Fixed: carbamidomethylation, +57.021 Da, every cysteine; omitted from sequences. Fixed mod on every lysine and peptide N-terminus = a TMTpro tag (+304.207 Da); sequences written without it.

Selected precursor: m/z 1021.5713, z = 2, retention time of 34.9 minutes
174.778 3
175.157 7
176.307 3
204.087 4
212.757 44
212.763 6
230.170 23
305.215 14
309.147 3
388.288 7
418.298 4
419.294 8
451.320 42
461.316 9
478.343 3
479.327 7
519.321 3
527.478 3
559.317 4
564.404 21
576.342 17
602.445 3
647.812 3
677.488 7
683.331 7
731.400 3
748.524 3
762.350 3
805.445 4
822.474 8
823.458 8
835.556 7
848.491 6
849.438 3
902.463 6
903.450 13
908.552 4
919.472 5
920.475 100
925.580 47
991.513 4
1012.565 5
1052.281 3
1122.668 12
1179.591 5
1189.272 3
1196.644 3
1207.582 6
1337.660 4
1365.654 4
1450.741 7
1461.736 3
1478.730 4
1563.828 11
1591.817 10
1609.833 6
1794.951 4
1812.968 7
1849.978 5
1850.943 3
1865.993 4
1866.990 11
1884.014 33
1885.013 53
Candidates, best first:
1) RDTAGDASESALLK (0.99)
PTMs: only the fixed ones; Calculated monoisotopic mass: 2041.1301 Da; Protein match: Sodium/potassium-transporting ATPase subunit alpha-2 (Atp1a2, P06686); Protein positions: 443-456; Order not shown by the fragments: T3-G5, S8-E9
Identified fragments: 305.215 -> whole tag, 451.320 -> y(1), 461.316 -> b(1), 559.317 -> b(2)-NH3, 564.404 -> y(2), 576.342 -> b(2), 647.812 -> b(10)++, 677.488 -> y(3), 683.331 -> b(11)++, 731.400 -> b(4)-NH3, 748.524 -> y(4), 805.445 -> b(5), 835.556 -> y(5), 902.463 -> b(6)-H2O, 903.450 -> b(6)-NH3, 920.475 -> b(6), 991.513 -> b(7), 1012.565 -> prec-H2O++, 1122.668 -> y(8), 1179.591 -> a(9), 1207.582 -> b(9), 1337.660 -> a(11), 1365.654 -> b(11), 1450.741 -> a(12), 1478.730 -> b(12), 1563.828 -> y(13)-H2O, 1591.817 -> b(13)

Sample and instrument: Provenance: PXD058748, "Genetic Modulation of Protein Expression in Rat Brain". Derived from Rattus norvegicus. Recorded for this sample: material: whole brain. Cleaved with trypsin. Recorded with HCD fragmentation (instrument: Orbitrap Fusion).